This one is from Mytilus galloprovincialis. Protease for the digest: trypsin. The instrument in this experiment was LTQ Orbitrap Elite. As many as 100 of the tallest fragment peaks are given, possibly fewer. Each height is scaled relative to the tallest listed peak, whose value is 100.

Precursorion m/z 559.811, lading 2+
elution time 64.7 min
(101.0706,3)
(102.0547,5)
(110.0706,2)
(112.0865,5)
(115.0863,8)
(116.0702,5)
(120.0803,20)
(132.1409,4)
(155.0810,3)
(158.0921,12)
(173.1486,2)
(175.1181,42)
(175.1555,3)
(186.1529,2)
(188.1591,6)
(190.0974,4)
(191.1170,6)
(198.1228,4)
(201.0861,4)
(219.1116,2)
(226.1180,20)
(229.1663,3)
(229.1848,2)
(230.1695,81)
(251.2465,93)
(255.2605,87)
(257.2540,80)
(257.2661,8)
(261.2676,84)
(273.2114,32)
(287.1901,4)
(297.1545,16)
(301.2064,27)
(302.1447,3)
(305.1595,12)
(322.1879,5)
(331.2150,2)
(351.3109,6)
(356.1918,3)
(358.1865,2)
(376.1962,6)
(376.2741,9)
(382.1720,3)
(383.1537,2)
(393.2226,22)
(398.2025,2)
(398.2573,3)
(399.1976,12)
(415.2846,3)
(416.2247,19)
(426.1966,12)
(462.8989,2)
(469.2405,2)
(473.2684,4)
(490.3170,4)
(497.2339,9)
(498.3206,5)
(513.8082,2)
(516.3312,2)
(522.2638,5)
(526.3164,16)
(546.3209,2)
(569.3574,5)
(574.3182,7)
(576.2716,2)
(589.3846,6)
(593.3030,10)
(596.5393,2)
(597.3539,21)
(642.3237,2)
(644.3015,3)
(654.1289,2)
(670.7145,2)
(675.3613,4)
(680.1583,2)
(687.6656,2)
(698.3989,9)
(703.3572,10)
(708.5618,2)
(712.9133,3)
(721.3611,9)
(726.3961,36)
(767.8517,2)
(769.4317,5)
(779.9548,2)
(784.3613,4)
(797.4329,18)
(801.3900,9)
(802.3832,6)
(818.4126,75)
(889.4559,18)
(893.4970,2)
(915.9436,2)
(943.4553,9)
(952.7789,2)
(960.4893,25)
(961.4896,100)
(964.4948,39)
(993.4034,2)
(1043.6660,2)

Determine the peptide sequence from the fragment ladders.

The 2+ precursor at m/z 559.811 corresponds to a neutral mass of 1117.607 Da.

The y ions, taken from the C-terminus, build up from water plus a proton (19.018):
y1 175.1181: +156.1003 = R
y2 322.1879: +147.0698 = F
y3 393.2226: +71.0347 = A
y4 522.2638: +129.0412 = E
y5 593.3030: +71.0392 = A
y6 721.3611: +128.0581 = Q
y7 818.4126: +97.0515 = P
Delta mass, final y ion to intact peptide (MH+): 300.20 = A with the terminal +229.16

From the N-terminus, the b series, with one proton (1.007) as its origin:
b1 301.2064: +300.1991 = A with the terminal +229.16
b2 398.2573: +97.0509 = P
b3 526.3164: +128.0591 = Q
b4 597.3539: +71.0375 = A
b5 726.3961: +129.0422 = E
b6 797.4329: +71.0368 = A
Gap between the last b ion and the whole peptide (MH+, less water): 303.17 = a gap (could be F + R, in either order)

Peptide match [TMT6plex]-APQAEAFR; calc. mass 1117.608 Da.

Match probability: 99%
Fragment annotation:
y1: 175.1181
y2: 322.1879
y3: 393.2226
y4: 522.2638
y5: 593.3030
y5^2: 297.1545
y6: 721.3611
y7: 818.4126
b1: 301.2064
b2: 398.2573
b3: 526.3164
b4: 597.3539
b5: 726.3961
b6: 797.4329
y1-NH3: 158.0921
y2-NH3: 305.1595
y3-NH3: 376.1962
y5-NH3: 576.2716
y7-NH3: 801.3900
a1: 273.2114
a3: 498.3206
a4: 569.3574
a5: 698.3989
internal PQAE: 426.1966
internal PQAEA: 497.2339
internal PQAEAF: 644.3015
imm. Q: 101.0706
imm. E: 102.0547
imm. R-NH3: 112.0865
imm. F: 120.0803
whole tag: 230.1695